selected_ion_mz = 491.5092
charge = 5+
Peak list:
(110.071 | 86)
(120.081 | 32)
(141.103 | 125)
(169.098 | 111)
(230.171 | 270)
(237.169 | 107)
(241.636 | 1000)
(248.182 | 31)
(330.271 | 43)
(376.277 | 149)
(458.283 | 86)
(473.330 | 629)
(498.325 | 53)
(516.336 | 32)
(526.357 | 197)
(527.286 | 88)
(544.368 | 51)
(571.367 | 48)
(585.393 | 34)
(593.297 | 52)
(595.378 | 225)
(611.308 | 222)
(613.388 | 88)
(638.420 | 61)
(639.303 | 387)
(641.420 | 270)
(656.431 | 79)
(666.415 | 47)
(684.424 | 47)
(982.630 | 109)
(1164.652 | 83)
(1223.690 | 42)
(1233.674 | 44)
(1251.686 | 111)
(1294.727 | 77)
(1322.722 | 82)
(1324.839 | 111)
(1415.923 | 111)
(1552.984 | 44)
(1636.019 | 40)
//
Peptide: [TMT6plex]-IAAK[TMT6plex]TK[TMT6plex]DHTLVQTIAR
Chance of being right: 60%
Observed mass: 2452.510 Da
What each peak is:
intact tag 230.171
b7+ 1415.923
immonium H 110.071
b8+ 1552.984
b9-H2O+ 1636.019

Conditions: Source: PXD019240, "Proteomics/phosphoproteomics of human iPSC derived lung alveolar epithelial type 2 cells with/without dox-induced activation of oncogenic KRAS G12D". The origin of the sample is Homo sapiens. Sample conditions: strain: iPSC line with NKX2-1 GFP and SFTPC tdTomato reporters; material: iPSC-derived alveolar epithelial type 2 cells; genotype: doxycycline-inducible KRAS G12D in AAVS1; extract: whole proteome; tmt mix: doxycycline vs vehicle. The protein sample was treated with trypsin for digestion. Source instrument: Q Exactive HF-X. Note that fragments of known charge are reported as if singly charged.